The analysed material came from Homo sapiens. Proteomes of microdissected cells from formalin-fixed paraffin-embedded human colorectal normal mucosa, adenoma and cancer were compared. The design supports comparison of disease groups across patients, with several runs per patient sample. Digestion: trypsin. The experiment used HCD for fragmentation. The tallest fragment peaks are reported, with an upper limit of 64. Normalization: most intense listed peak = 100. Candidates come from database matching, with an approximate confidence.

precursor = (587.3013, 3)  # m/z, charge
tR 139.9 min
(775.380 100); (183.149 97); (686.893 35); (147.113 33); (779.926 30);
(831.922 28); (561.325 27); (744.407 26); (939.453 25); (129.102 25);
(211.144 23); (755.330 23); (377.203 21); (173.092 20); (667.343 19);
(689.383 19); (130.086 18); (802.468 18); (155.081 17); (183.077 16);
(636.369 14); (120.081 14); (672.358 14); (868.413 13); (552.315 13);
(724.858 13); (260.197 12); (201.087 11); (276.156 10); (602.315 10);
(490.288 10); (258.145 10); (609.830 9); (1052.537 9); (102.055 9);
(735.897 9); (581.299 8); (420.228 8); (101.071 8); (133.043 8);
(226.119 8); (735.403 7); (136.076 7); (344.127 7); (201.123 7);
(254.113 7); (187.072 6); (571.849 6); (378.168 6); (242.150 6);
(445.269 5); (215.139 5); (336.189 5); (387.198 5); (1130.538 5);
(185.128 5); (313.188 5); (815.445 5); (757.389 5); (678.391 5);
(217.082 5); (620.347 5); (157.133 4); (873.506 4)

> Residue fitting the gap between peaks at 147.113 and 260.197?
The interval measures 113.084 and matches leucine or isoleucine (L/I), residue mass 113.084.

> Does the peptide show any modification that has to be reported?
Yes. To be listed: carbamidomethylation on C13.

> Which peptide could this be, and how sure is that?
1) PITDDDVDRISLC[Carbamidomethyl]LK [99%]

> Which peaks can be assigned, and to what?
y13++	775.380
a2	183.149
y1	147.113
y14++	831.922
y1-H2O	129.102
b2	211.144
y11++	667.343
y1-NH3	130.086
y9++	552.315
y12++	724.858
y2	260.197
y10++	609.830
precursor-H2O+++	581.299
y3	420.228
C(cam) immonium	133.043
int. IS	201.123
y7++	445.269
int. IT	215.139
int. TD	217.082
y5	620.347

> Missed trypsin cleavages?
Missed cleavages: 1; C-terminal to R9.

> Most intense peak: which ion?
At m/z 775.380 the ion is y13++, which denotes the last 13 residues (TDDDVDRISLCLK), charge 2+.

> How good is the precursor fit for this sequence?
Calculated m/z 587.3013 implies an error of -0.1 ppm.

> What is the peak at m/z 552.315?
The ion y9++ gives the peak at m/z 552.315; it corresponds to the last 9 residues (VDRISLCLK), charge 2+.